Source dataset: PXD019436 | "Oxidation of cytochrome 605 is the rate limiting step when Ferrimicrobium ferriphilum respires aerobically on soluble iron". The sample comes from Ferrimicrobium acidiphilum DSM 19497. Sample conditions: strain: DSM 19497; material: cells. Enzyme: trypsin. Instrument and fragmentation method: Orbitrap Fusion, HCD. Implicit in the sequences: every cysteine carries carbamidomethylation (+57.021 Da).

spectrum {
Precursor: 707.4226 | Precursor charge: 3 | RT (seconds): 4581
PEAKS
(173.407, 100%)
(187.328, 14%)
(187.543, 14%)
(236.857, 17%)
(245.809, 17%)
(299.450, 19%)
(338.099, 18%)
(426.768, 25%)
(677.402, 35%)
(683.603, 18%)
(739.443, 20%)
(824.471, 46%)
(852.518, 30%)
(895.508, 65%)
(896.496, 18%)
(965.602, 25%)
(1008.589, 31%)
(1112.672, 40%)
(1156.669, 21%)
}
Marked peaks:
677.402: y7
824.471: y8
895.508: y9
1008.589: y10
739.443: b7
852.518: b8
426.768: b8++
965.602: b9
1112.672: b10
Sequences that fit:
* LPKDTAILLFLAFAAAFAVK	probable, 90%
Modifications: none
Elemental formula: C105H166N22O24
Intensity explained: 55%
Bonds covered: 7 of 19
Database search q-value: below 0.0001
Protein: NADH-quinone oxidoreductase subunit M (nuoM, A0A0D8FWL1)
Precursor neutral mass: 2119.246 Da
Residues the ladder does not order: L1-I7, A14-K20